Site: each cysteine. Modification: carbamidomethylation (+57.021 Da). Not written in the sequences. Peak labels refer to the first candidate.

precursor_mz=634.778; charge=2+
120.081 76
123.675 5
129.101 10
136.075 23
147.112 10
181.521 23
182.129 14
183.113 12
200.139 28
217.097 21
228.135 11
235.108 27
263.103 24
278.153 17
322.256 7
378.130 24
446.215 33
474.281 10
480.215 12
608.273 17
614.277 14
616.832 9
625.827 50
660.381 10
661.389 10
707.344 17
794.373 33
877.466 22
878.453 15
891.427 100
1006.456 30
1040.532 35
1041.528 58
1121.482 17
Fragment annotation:
120.081,immonium F
129.101,y(1)-H2O
147.112,y(1)
200.139,int VQ-CO
228.135,int VQ
235.108,a(2)
263.103,b(2)
278.153,y(2)
378.130,b(3)
446.215,y(8)++
480.215,y(4)
608.273,y(5)
614.277,int PSVQSD
707.344,y(6)
794.373,y(7)
891.427,y(8)
1006.456,y(9)
1121.482,y(10)
Plausible peptides:
#1 FDDPSVQSDMK 99%
Calculated mass: 1267.5391 Da
Bond coverage: 9 of 10
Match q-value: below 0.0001
Protein: Heat shock protein HSP70 (HSP70, A0A125YXI9)
Position in protein: 78-88
Measured neutral mass: 1267.541 Da
Residues whose order the peaks leave open: S8-D9

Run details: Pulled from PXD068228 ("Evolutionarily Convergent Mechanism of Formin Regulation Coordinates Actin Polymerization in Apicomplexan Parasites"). Sample from Toxoplasma gondii ME49. Sample details: strain: ME49; extract: in-gel tryptic digest. Cleaved with trypsin. Tandem mass spectra were obtained on Orbitrap Eclipse.